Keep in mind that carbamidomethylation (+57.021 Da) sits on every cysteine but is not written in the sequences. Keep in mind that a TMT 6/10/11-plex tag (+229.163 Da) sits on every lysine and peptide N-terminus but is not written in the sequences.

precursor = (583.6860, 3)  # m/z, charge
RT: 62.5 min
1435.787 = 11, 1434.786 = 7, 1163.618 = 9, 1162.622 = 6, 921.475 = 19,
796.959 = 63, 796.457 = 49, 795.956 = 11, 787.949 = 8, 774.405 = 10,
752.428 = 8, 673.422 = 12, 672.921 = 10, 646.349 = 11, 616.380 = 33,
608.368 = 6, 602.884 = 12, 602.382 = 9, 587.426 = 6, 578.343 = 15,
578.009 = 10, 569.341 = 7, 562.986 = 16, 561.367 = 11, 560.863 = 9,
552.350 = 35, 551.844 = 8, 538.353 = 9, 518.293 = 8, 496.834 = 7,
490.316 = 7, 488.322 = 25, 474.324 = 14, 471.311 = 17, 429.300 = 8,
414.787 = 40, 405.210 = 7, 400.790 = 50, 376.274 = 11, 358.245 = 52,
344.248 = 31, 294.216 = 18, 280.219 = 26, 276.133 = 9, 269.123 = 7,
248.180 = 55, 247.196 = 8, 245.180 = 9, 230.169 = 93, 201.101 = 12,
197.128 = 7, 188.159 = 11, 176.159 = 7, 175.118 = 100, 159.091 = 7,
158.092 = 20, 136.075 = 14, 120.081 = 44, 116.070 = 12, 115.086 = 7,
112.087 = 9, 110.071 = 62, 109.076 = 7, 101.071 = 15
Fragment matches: 101.07 (imm(Q)); 112.09 (imm(R-NH3)); 120.08 (imm(F)); 158.09 (y1-NH3); 175.12 (y1); 230.17 (intact tag); 294.22 (b1²⁺); 358.25 (b2²⁺); 405.21 (y3); 414.79 (b3²⁺); 488.32 (b4²⁺); 518.29 (y4); 552.35 (b5²⁺); 578.01 (precursor-NH3³⁺); 578.34 (precursor-NH3³⁺+i); 587.43 (b1); 616.38 (b6²⁺); 646.35 (y5); 672.92 (b7²⁺); 673.42 (b7²⁺+i); 774.41 (y6); 921.48 (y7); 1162.62 (y9); 1163.62 (y9+i)
First choice: KQIFQQLTER
Match confidence: firm
Formula: C73[13C]8H135N19[15N]2O21
Error: +0.6 ppm
Matched intensity: 48%
Bond coverage: 8 of 9
From protein: Tectonin beta-propeller repeat-containing protein 1 (Tecpr1, Q80VP0)
Order taken from the database: T8-E9

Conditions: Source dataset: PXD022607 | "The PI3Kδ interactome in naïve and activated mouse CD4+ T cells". Material from Mus musculus was analysed. Affinity purification of biotin-tagged PI3K p110δ from primary mouse CD4+ T cells, compared with control purifications from BirA-only mice, identifies the p110δ interactome. Purifications from unstimulated and TCR-stimulated cells were compared, and the interactome of naïve CD4+ T cells was compared with that of IL-2-expanded T cell blasts. Three independent experiments were TMT10plex-labelled and pooled. Sample details: material: CD4+ T cell blasts; extract: streptavidin affinity purification; mixed: p110δ-AviTag vs control pull-down, unstimulated vs TCR-stimulated. The proteins were cleaved with trypsin. The fragmentation method was HCD, and the measurements were made on Q Exactive Plus.